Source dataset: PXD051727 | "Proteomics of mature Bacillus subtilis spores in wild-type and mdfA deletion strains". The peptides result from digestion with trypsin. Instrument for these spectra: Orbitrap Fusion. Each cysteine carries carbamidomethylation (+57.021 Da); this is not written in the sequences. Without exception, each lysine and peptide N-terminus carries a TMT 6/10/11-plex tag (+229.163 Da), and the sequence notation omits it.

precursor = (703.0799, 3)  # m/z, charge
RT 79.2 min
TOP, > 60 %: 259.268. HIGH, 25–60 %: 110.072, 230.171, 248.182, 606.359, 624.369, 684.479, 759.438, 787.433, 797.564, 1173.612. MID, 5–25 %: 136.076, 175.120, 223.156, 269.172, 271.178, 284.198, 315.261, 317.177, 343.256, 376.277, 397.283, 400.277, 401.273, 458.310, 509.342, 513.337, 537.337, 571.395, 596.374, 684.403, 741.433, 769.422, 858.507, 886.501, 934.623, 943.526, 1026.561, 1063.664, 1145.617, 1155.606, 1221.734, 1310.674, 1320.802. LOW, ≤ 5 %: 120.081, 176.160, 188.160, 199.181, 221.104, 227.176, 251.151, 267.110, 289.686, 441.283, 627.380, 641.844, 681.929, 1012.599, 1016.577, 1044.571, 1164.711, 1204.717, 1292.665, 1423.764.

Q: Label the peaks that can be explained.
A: 175.120 is y1; 458.310 is y4; 571.395 is y5; 684.479 is y6; 797.564 is y7; 934.623 is y8; 1063.664 is y9; 1164.711 is y10; 1221.734 is y11; 1320.802 is y12; 343.256 is b1; 400.277 is b2; 537.337 is b3; 269.172 is b3++; 624.369 is b4; 787.433 is b5; 886.501 is b6; 943.526 is b7; 1044.571 is b8; 1173.612 is b9; 1310.674 is b10; 1423.764 is b11; 271.178 is y2-NH3; 441.283 is y4-NH3; 1204.717 is y11-NH3; 606.359 is b4-H2O; 769.422 is b5-H2O; 1026.561 is b8-H2O; 1155.606 is b9-H2O; 1292.665 is b10-H2O; 315.261 is a1; 509.342 is a3; 596.374 is a4; 759.438 is a5; 858.507 is a6; 1016.577 is a8; 1145.617 is a9; 199.181 is internal IL-CO; 223.156 is internal HI-CO; 227.176 is internal IL; 251.151 is internal HI; 267.110 is internal EH; 284.198 is internal LLG; 397.283 is internal ILLG; 110.072 is imm H; 136.076 is imm Y; 230.171 is intact tag

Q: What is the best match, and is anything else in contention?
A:
  LGHSYVGTEHILLGLIR (99%)